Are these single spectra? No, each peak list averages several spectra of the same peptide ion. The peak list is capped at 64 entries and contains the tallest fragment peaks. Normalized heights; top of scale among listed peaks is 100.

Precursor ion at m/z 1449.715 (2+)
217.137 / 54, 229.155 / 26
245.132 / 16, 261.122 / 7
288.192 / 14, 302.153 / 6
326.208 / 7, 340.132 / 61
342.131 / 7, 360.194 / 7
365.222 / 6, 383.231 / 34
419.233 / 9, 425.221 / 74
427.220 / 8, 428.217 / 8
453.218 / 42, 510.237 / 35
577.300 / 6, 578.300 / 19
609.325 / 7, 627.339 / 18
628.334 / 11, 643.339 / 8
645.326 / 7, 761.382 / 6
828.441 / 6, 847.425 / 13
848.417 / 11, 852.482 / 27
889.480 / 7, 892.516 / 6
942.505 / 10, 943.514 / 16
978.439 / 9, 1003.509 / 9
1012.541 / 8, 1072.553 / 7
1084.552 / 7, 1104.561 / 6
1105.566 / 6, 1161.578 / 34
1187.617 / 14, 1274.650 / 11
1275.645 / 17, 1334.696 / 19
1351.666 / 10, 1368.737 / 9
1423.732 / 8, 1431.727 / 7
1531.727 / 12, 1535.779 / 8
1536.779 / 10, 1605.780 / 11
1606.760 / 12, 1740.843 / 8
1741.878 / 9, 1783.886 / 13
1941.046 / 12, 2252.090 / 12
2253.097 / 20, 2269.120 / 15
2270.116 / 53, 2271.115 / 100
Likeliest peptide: RN[HexNAc]RELSAEGFNFIGTGVSGGEEGALK (50%) or RNRELS[HexNAc]AEGFNFIGTGVSGGEEGALK (35%) or RNRELSAEGFN[HexNAc]FIGTGVSGGEEGALK (5%)
The doubt is over which residue is modified.
Source protein: 6-phosphogluconate dehydrogenase, decarboxylating (gnd, P00350); Location: 111-136
What each peak is for the first candidate: 847.425 y9 | 1003.509 y11 | 1104.561 y12 | 1161.578 y13 | 1274.650 y14 | 1535.779 y16 | 2269.120 y23 | 2253.097 b20 | 628.334 y6-H2O | 2252.090 y23-NH3 | 1606.760 b12-H2O | 848.417 y9 isotope | 1105.566 y12 isotope | 1536.779 y16 isotope

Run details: The sample is from Escherichia coli. Fragmentation technique: HCD.